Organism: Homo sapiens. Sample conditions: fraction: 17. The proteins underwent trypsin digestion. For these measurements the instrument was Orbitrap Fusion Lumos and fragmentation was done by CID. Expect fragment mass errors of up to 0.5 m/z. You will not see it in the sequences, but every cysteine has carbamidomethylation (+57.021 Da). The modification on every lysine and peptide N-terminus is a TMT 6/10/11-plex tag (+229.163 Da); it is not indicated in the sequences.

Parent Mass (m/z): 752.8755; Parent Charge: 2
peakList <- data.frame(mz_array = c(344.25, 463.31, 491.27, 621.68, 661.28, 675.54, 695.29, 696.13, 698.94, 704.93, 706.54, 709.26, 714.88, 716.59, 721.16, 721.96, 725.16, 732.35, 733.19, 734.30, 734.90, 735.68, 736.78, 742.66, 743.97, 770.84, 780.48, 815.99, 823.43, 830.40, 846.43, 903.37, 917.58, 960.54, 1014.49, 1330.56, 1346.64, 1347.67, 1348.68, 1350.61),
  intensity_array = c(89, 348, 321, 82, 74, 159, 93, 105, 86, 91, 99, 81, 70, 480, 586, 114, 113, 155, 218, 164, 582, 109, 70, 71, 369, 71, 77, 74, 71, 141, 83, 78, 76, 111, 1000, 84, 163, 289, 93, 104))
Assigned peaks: 716.59 [y8], 830.40 [y10], 917.58 [y11], 1014.49 [y12], 344.25 [b2], 491.27 [b3], 675.54 [b5], 732.35 [b6], 846.43 [b8], 903.37 [b9], 960.54 [b10], 1330.56 [b14], 463.31 [a3], 743.97 [parent-H2O^2+]
Shortlist: {"GGFPSGGGGGGGQQR": "99%"}
Mods: only the fixed ones; Elemental formula: C59[13C]4H98N21[15N]O21; Theoretical neutral mass: 1503.7381 Da; Precursor error: -1.1 ppm; Cleavages seen: 10 of 14; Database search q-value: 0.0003; Taxon: Homo sapiens